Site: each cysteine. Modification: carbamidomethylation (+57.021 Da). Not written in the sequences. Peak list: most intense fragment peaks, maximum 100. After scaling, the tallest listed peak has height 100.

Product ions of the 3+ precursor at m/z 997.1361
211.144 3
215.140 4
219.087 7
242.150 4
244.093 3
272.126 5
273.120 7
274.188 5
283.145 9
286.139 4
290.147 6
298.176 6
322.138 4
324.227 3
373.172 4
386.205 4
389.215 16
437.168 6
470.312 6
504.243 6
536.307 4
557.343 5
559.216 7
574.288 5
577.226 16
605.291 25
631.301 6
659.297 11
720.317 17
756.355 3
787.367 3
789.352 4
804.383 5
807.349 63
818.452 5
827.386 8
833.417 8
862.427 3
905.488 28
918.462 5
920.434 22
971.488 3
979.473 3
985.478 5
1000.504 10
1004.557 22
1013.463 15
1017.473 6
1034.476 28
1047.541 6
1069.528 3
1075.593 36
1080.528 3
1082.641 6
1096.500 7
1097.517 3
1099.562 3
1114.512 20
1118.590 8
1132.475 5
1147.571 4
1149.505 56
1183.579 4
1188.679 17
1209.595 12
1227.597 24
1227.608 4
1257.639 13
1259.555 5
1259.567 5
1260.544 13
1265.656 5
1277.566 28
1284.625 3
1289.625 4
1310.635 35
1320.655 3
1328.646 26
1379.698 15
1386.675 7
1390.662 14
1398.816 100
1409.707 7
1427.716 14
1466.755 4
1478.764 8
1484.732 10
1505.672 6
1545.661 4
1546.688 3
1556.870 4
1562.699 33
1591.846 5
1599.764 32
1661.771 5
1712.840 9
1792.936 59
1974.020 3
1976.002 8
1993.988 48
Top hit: YFGGPHPAWTLTVGDLQDNLSDTDVDR
Chance of being right: 99%
Not ruled out: -
Modifications: none | Error: -0.8 ppm
Marked peaks:
ion	m/z
y2	290.147
y3	389.215
y4	504.243
y5	605.291
y6	720.317
y7	807.349
y8	920.434
y9	1034.476
y10	1149.505
y11	1277.566
y13	1505.672
y14	1562.699
y15	1661.771
b6	659.297
b7	756.355
b8	827.386
b9	1013.463
b10	1114.512
b11	1227.597
b12	1328.646
b13	1427.716
b14	1484.732
b15	1599.764
b16	1712.840
y2-NH3	273.120
y10-NH3	1132.475
y11-H2O	1259.555
y11-NH3	1260.544
y14-NH3	1545.661
b10-H2O	1096.500
b11-H2O	1209.595
b12-H2O	1310.635
b13-H2O	1409.707
a2	283.145
a6	631.301
internal TL	215.140
internal LQ	242.150
internal QD	244.093
internal VGD	272.126
internal GDL	286.139
internal TVGD	373.172

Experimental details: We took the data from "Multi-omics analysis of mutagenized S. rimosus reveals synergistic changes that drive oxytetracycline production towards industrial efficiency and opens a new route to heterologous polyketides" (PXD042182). Sampled organism(s): Streptomyces rimosus subsp. rimosus. Conditions of this sample: material: cells. Proteins were subjected to digestion with trypsin. MS instrument: Q Exactive HF. Processing: isotope clusters collapsed and converted to charge 1; other peaks left as measured.